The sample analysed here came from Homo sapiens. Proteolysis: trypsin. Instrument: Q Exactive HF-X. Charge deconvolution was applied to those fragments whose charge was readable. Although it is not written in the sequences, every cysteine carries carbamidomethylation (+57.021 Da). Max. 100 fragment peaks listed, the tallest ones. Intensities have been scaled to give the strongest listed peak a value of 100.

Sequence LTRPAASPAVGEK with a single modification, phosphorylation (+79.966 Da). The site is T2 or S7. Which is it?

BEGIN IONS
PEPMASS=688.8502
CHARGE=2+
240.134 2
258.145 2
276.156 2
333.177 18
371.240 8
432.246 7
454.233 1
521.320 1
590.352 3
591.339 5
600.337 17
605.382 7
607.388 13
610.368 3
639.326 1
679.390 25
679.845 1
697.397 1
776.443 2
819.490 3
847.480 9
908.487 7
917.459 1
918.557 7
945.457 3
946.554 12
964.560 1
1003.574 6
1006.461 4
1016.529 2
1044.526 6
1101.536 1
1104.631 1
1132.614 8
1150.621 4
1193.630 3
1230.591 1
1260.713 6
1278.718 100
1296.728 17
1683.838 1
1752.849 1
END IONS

The location is S7: LTRPAAS[+79.9663]PAVGEK. The observation of b3 at 371.240, b6 at 610.368 and y10 at 1006.461 is consistent with S7 and inconsistent with T2.

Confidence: 0.99
Identified fragments: 240.134 = int. PAA, 258.145 = y2-H2O, 276.156 = y2, 333.177 = y3, 371.240 = b3, 432.246 = y4, 454.233 = int. PAVGE, 521.320 = b5-H2O, 600.337 = y6, 610.368 = b6, 679.390 = b7-H3PO4, 679.845 = prec-H2O^2, 776.443 = b8-H3PO4, 847.480 = b9-H3PO4, 908.487 = y10-H3PO4, 917.459 = a9, 945.457 = b9, 946.554 = b10-H3PO4, 1003.574 = b11-H3PO4, 1006.461 = y10, 1016.529 = a10, 1044.526 = b10, 1132.614 = b12-H3PO4, 1230.591 = b12